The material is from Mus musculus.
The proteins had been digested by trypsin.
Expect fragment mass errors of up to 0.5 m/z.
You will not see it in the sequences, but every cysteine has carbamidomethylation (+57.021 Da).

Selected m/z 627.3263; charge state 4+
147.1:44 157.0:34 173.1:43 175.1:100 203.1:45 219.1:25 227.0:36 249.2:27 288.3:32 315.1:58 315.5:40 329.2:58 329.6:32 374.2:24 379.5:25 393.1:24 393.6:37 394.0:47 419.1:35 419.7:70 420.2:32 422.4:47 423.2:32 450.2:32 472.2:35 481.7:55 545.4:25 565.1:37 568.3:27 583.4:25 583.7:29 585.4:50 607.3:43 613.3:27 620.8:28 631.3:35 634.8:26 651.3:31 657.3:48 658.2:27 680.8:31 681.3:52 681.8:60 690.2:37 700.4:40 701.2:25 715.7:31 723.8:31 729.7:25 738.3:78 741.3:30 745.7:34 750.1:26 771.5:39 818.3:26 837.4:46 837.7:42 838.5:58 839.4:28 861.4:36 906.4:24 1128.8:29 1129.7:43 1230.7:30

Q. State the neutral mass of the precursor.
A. 2505.276 Da, the result of (m/z minus 1.00728) times 4.

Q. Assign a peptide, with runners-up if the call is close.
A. SYRLHEGFSSITYQHDLALLR
How sure: 0.99
Alternatives: none

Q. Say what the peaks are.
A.
175.1 → y1
288.3 → y2
472.2 → y4
585.4 → y5
700.4 → y6
837.4 → y7
715.7 → y12++
861.4 → y15++
1128.8 → y19++
657.3 → b5
329.2 → b5++
422.4 → b7++
690.2 → b12++
771.5 → b13++
750.1 → y13-H2O++
568.3 → y5-NH3 or y15-H2O+++
658.2 → b5 isotope

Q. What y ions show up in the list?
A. y1, y2, y4, y5, y6, y7, y12, y15 and y19.

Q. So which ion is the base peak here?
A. The annotation at m/z 175.1 is y1, which stands for the last residue (R), charge 1+.

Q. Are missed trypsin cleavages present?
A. The enzyme failed to cut after R3, giving a count of 1.

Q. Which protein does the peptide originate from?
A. Coagulation factor XII (F12, Q80YC5), residues 428 to 448.